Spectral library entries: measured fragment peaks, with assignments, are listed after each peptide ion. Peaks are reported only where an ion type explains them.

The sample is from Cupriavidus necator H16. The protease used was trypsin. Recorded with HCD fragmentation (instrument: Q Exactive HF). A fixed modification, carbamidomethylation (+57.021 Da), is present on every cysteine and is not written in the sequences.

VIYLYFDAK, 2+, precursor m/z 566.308
#1 84.081 : 34 [immonium K-NH3]
#2 86.097 : 825 [immonium L/I]
#3 120.081 : 109 [immonium F]
#4 129.102 : 85 [y1-H2O]
#5 130.086 : 31 [y1-NH3]
#6 136.076 : 345 [immonium Y]
#7 147.113 : 77 [y1]
#8 185.165 : 999 [a2]
#9 200.140 : 34 [y2-H2O]
#10 201.124 : 38 [y2-NH3]
#11 213.160 : 359 [b2]
#12 218.150 : 205 [y2]
#13 249.160 : 200 [int(IY-CO)]
#14 263.103 : 16 [int(FD)]
#15 277.155 : 198 [int(IY)]
#16 283.144 : 28 [int(YF-CO)]
#17 311.139 : 24 [int(YF)]
#18 333.177 : 134 [y3]
#19 334.141 : 18 [int(FDA)]
#20 376.223 : 83 [b3]
#21 390.240 : 17 [int(IYL)]
#22 426.166 : 98 [int(YFD)]
#23 440.219 : 64 [int(YLY)]
#24 463.220 : 15 [y4-NH3]
#25 480.245 : 161 [y4]
#26 497.204 : 30 [int(YFDA)]
#27 539.250 : 27 [int(LYFD)]
#28 643.309 : 314 [y5]
#29 756.393 : 178 [y6]
#30 919.457 : 460 [y7]
#31 1032.544 : 34 [y8]
P(correct): 99%

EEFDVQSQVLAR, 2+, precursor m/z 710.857
#1 101.071 : 65 [immonium Q]
#2 102.055 : 73 [a1]
#3 120.081 : 519 [immonium F]
#4 157.134 : 63 [int(LA-CO)]
#5 175.119 : 276 [y1]
#6 185.128 : 103 [int(LA)]
#7 187.108 : 76 [int(DV-CO)]
#8 215.103 : 39 [int(DV)]
#9 228.135 : 79 [int(VQ)]
#10 231.098 : 283 [a2]
#11 235.108 : 42 [int(FD-CO)]
#12 241.082 : 198 [b2-H2O]
#13 246.156 : 211 [y2]
#14 259.093 : 370 [b2]
#15 263.103 : 340 [int(FD)]
#16 359.240 : 188 [y3]
#17 362.172 : 48 [int(FDV)]
#18 388.150 : 146 [b3-H2O]
#19 458.309 : 130 [y4]
#20 503.177 : 354 [b4-H2O]
#21 521.189 : 113 [b4]
#22 586.367 : 131 [y5]
#23 602.244 : 53 [b5-H2O]
#24 620.257 : 39 [b5]
#25 673.400 : 729 [y6]
#26 783.450 : 72 [y7-H2O]
#27 784.434 : 140 [y7-NH3]
#28 801.458 : 999 [y7]
#29 900.527 : 314 [y8]
#30 1015.554 : 383 [y9]
#31 1162.622 : 273 [y10]
P(correct): 99%

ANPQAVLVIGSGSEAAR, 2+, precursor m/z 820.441
#1 169.061 : 32 [b2-NH3]
#2 175.119 : 69 [y1]
#3 186.087 : 91 [b2]
#4 198.124 : 51 [int(PQ-CO)]
#5 226.119 : 446 [int(PQ)]
#6 246.156 : 24 [y2]
#7 283.140 : 23 [b3]
#8 297.156 : 441 [int(PQA)]
#9 300.166 : 36 [y3-NH3]
#10 317.193 : 58 [y3]
#11 340.161 : 24 [int(NPQ)]
#12 383.265 : 24 [int(AVLV)]
#13 394.172 : 67 [b4-NH3]
#14 396.224 : 374 [int(PQAV)]
#15 411.199 : 91 [b4]
#16 465.209 : 172 [b5-NH3]
#17 482.236 : 209 [b5]
#18 509.308 : 213 [int(PQAVL)]
#19 533.268 : 33 [y5]
#20 564.278 : 140 [b6-NH3]
#21 581.304 : 238 [b6]
#22 590.290 : 151 [y6]
#23 608.377 : 176 [int(PQAVLV)]
#24 694.389 : 184 [b7]
#25 716.331 : 23 [y8-H2O]
#26 719.391 : 48 [y15-NH3++]
#27 727.901 : 272 [y15++]
#28 734.343 : 999 [y8]
#29 776.431 : 56 [b8-NH3]
#30 793.457 : 173 [b8]
#31 829.417 : 24 [y9-H2O]
#32 847.427 : 938 [y9]
#33 906.542 : 32 [b9]
#34 946.495 : 760 [y10]
#35 1059.580 : 925 [y11]
#36 1158.648 : 436 [y12]
#37 1229.685 : 406 [y13]
#38 1357.749 : 70 [y14]
#39 1454.799 : 73 [y15]
P(correct): 99%

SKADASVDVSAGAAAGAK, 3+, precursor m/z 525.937
#1 129.066 : 37 [int(AG)]
#2 129.102 : 250 [y1-H2O]
#3 131.082 : 116 [int(AS-CO)]
#4 143.081 : 51 [int(AA)]
#5 147.113 : 105 [y1]
#6 159.077 : 58 [int(AS)]
#7 159.112 : 35 [int(SV-CO)]
#8 187.108 : 144 [int(SV)]
#9 200.103 : 106 [int(AGA)]
#10 215.103 : 105 [int(VD)]
#11 216.134 : 79 [b2]
#12 218.150 : 36 [y2]
#13 271.140 : 41 [int(AGAA)]
#14 275.171 : 158 [y3]
#15 302.134 : 46 [int(SVD)]
#16 346.209 : 135 [y4]
#17 352.191 : 38 [y9++]
#18 387.685 : 130 [b8++]
#19 402.201 : 35 [b4]
#20 417.244 : 175 [y5]
#21 488.283 : 126 [y6]
#22 542.257 : 118 [b6-H2O]
#23 545.304 : 999 [y7]
#24 560.267 : 145 [b6]
#25 616.341 : 354 [y8]
#26 659.336 : 122 [b7]
#27 703.374 : 666 [y9]
#28 756.355 : 39 [b8-H2O]
#29 774.363 : 733 [b8]
#30 873.436 : 90 [b9]
#31 917.468 : 48 [y11]
#32 942.451 : 44 [b10-H2O]
P(correct): 99%

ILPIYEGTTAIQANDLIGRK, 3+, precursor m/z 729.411
#1 183.149 : 669 [int(LP-CO)]
#2 199.181 : 444 [a2]
#3 211.144 : 379 [int(LP)]
#4 227.176 : 188 [b2]
#5 242.150 : 27 [int(IQ)]
#6 265.119 : 28 [int(YE-CO)]
#7 293.114 : 44 [int(YE)]
#8 324.228 : 36 [b3]
#9 360.236 : 128 [y3]
#10 374.208 : 125 [int(PIY)]
#11 443.759 : 37 [y8++]
#12 473.319 : 85 [y4]
#13 499.277 : 34 [y9-NH3++]
#14 503.251 : 101 [int(PIYE)]
#15 564.330 : 39 [y10++]
#16 586.404 : 117 [y5]
#17 599.850 : 32 [y11++]
#18 650.374 : 61 [y12++]
#19 654.022 : 396 [y18+++]
#20 691.717 : 28 [y19+++]
#21 700.896 : 39 [y13++]
#22 701.430 : 52 [y6]
#23 784.923 : 51 [y15-H2O++]
#24 793.929 : 236 [y15++]
#25 815.474 : 132 [y7]
#26 866.455 : 57 [y16-H2O++]
#27 869.484 : 37 [b8-H2O]
#28 875.461 : 999 [y16++]
#29 886.512 : 224 [y8]
#30 932.002 : 165 [y17++]
#31 971.524 : 38 [y18-H2O++]
#32 972.021 : 79 [y18-NH3++]
#33 980.529 : 548 [y18++]
#34 996.554 : 29 [y9-H2O]
#35 997.544 : 75 [y9-NH3]
#36 1014.569 : 271 [y9]
#37 1127.654 : 131 [y10]
#38 1198.691 : 106 [y11]
#39 1299.738 : 73 [y12]
#40 1400.785 : 27 [y13]
#41 1457.808 : 66 [y14]
#42 1458.812 : 75 [y14 M+1]
#43 1586.845 : 27 [y15]
#44 1587.844 : 33 [y15 M+1]
P(correct): 99%